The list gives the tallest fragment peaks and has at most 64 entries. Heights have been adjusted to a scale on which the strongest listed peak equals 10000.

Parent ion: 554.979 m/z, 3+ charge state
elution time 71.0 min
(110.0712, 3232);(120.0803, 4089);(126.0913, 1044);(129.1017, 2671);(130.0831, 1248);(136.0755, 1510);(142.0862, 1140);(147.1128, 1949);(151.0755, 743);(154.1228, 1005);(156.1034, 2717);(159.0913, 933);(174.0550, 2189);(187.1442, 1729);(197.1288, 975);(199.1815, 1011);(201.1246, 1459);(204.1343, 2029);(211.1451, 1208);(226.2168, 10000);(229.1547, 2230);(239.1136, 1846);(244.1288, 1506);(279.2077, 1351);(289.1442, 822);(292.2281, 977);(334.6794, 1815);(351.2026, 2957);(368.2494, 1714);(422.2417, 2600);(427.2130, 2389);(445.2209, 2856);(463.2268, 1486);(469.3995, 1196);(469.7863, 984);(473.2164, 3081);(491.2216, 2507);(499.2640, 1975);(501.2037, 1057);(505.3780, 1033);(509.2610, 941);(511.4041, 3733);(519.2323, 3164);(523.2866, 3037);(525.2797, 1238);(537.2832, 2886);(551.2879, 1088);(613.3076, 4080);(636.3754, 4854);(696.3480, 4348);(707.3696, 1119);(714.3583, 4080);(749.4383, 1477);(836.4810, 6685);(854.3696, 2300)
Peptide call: HTLFNTLSLLTAFGK, probability 99%
Elemental formula: C78H123N19O21
Monoisotopic mass: 1661.9141 Da
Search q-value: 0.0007
Precursor neutral mass: 1661.915 Da
Order not fixed by the main ion series: H1-T2, L3-F4, S8-L9
Assigned peaks: immonium H 110.07, immonium F 120.08, y1-H2O 129.10, y1 147.11, y2 204.13, b2 239.11, y3 351.20, y4 422.24, b4 499.26, y5 523.29, b5 613.31, y6 636.38, b6-H2O 696.35, b6 714.36, y8 836.48

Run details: The proteins underwent trypsin digestion.